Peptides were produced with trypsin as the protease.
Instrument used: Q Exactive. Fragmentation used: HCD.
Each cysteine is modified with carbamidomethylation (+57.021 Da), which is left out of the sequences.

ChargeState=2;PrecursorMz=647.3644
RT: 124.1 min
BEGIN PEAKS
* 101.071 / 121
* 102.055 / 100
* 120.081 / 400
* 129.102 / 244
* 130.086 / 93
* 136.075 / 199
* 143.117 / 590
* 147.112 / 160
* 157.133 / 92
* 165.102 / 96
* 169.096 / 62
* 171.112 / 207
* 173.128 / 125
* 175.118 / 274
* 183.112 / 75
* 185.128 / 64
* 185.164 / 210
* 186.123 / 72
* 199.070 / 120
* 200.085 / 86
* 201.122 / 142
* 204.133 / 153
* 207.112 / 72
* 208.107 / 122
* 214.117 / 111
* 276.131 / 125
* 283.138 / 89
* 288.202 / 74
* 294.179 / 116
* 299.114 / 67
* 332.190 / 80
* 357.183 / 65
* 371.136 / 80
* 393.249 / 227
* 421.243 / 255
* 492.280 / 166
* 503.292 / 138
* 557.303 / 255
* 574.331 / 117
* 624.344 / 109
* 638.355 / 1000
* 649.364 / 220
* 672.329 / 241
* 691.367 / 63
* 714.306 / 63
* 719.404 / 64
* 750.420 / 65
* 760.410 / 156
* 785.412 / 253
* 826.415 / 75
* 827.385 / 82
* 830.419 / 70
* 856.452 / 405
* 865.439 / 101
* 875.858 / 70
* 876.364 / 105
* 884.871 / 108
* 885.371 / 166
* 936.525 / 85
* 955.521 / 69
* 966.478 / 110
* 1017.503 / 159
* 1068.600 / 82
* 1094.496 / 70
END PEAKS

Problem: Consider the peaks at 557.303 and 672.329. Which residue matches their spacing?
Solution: Observed 115.026, residue mass 115.027, matched to aspartate (D).

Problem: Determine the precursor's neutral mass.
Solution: It comes to 1292.714 Da, via (m/z − 1.00728) × 2.

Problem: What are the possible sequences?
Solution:
- QPLVAIDGPAGAGK (0.90)

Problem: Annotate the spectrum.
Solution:
mz,ion
101.07,a1
129.10,y1-H2O
130.09,y1-NH3
147.11,y1
186.12,y2-H2O
204.13,y2
208.11,b2-H2O
283.14,internal GPAG
332.19,y4
421.24,b4-NH3
492.28,b5-NH3
557.30,y7
638.36,p-H2O++
672.33,y8
719.40,b7-H2O
785.41,y9
856.45,y10
955.52,y11
1068.60,y12

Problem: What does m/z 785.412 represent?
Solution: The peak at m/z 785.412 is the ion y9, which here means the last 9 residues (IDGPAGAGK), charge 1+.